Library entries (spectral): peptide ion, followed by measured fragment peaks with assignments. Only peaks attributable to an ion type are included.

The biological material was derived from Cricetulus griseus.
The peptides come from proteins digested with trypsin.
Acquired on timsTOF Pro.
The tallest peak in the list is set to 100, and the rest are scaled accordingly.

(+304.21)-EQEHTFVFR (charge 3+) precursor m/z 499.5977
110.072, 100.0% "imm H" / 120.081, 95.6% "imm F" / 305.214, 5.4% "tag ion" / 406.195, 3.3% "b4-NH3²⁺" / 421.264, 3.5% "y3" / 434.254, 5.3% "b1"
534.319, 2.8% "a2" / 551.290, 3.5% "y4-NH3" / 562.309, 5.3% "b2" / 568.331, 4.7% "y4" / 669.366, 6.6% "y5" / 912.420, 2.7% "b5-NH3"
Reliability: 95%

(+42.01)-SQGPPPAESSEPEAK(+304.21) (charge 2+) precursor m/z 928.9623
240.100, 2.8% "b2-H2O" / 315.132, 4.8% "b3" / 395.189, 1.7% "internal PPAE" / 451.321, 1.5% "y1" / 509.233, 2.8% "b5" / 522.360, 2.9% "y2"
579.273, 2.9% "internal PPPAES" / 666.346, 2.0% "y10-NH3²⁺" / 677.321, 3.1% "b7" / 748.452, 33.0% "y4" / 763.389, 2.6% "y12-NH3²⁺" / 789.356, 1.6% "b8-NH3"
791.392, 2.7% "y13-H2O²⁺" / 877.490, 5.1% "y5" / 962.427, 2.2% "b10-H2O" / 964.525, 6.1% "y6" / 1051.559, 12.3% "y7" / 1180.588, 2.7% "y8"
1348.691, 2.3% "y10" / 1349.686, 2.4% "y10 iso1" / 1427.730, 4.7% "y11-H2O" / 1445.731, 22.8% "y11" / 1542.803, 100.0% "y12" / 1599.810, 36.8% "y13"
1727.863, 13.3% "y14"
Reliability: 99%

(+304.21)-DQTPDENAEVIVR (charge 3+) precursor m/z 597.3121
158.092, 64.4% "y1-NH3" / 175.120, 70.0% "y1" / 274.189, 18.9% "y2" / 300.156, 15.0% "internal AEV" / 387.272, 15.5% "y3" / 420.241, 88.3% "b1"
486.341, 45.5% "y4" / 520.300, 37.0% "a2" / 548.298, 100.0% "b2" / 615.385, 41.2% "y5" / 621.354, 56.8% "a3" / 631.338, 20.1% "b3-H2O"
649.342, 84.1% "b3" / 656.251, 9.8% "internal PDENAE" / 686.420, 47.5% "y6" / 783.431, 20.6% "y7-NH3" / 800.462, 77.1% "y7" / 861.424, 17.3% "b5"
911.494, 17.9% "y8-H2O" / 929.503, 38.5% "y8" / 1027.501, 9.9% "y9-NH3" / 1044.530, 31.7% "y9" / 1141.583, 11.9% "y10"
Reliability: 99%